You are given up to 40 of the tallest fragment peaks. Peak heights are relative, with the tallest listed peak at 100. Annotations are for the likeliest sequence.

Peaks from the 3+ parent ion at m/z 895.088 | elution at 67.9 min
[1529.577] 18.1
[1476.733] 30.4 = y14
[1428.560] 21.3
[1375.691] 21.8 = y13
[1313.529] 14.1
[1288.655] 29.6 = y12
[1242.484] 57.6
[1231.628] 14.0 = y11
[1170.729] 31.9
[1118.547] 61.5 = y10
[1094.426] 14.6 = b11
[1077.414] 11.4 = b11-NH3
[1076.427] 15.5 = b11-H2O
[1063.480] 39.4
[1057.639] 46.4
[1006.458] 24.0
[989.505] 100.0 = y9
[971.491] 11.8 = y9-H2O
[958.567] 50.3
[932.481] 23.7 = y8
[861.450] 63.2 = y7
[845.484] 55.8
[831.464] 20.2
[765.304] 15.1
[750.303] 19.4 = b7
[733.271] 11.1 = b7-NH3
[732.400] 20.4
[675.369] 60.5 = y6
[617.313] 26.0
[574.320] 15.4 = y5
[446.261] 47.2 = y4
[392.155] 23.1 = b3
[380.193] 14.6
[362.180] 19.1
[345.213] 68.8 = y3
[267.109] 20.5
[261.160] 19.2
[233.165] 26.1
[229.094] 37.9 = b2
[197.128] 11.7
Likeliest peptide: NNYN(+0.98)SGVGADTITSGLEGAWTQTPTK
How sure: very likely, 90%
Mods: deamidation on N4
Elemental formula: C114H175N31O44
Monoisotopic mass: 2682.2409 Da
Bond coverage: 16 of 25
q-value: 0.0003

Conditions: Taxonomy: Maribacter sp. MAR_2009_72. Conditions of this sample: strain: MAR_2009_72 (DSM 29384); material: cells; medium: HaHa_100V with 0.3 g/L casamino acids; treatment: galactose; dose: 2 g/L; time: harvest at OD600 0.25. Digestion was done with trypsin. Fragmentation: HCD; instrument: Q Exactive HF.